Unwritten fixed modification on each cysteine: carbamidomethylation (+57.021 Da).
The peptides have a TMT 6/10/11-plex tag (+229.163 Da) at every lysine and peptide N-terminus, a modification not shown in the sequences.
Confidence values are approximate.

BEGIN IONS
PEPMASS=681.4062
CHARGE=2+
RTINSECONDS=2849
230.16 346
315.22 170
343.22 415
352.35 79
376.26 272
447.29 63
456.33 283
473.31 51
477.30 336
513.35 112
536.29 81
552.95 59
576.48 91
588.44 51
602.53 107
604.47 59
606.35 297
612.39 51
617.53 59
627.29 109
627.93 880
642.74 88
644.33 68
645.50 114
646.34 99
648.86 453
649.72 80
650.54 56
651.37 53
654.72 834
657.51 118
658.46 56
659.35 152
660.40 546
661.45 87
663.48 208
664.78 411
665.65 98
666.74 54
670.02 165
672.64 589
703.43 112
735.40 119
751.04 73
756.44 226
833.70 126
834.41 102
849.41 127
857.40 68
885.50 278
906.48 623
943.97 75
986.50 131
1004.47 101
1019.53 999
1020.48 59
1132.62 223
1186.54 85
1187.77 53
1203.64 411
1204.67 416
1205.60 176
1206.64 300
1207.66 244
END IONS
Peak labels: y1+ 376.26, y2+ 477.30, y3+ 606.35, y4+ 735.40, y5+ 849.41, y6+ 906.48, y7+ 1019.53, b1+ 343.22, b2+ 456.33, b3+ 513.35, b4+ 627.29, b5+ 756.44, b6+ 885.50, b7+ 986.50, y3-H2O+ 588.44, a1+ 315.22, a6+ 857.40, parent-H2O++ 672.64, y7+ iso1 1020.48
Suggested sequence: ILGNEETK (99%)
PTMs: only the fixed ones
Chemical formula: C54[13C]8H106N12[15N]2O19
Monoisotopic mass: 1360.7968 Da
Bonds covered: 7 of 7
Protein: DnaJ homolog subfamily C member 24 (DNAJC24, Q6P3W2)
Protein positions: 68-75

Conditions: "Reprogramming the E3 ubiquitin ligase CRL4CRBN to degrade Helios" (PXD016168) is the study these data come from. Derived from Homo sapiens. The sample: run type: fraction series; strain: Jurkat; material: cells; health: T-cell acute lymphoblastic leukemia cell line; time: 4 hours; tmt channels: vehicle (DMSO) x3, ALV1 1 µM, ALV2 1 µM; fraction: 4. The sample was digested using trypsin. Instrument = Orbitrap Fusion Lumos; fragmentation = CID. Fragment tolerance: 0.5 m/z.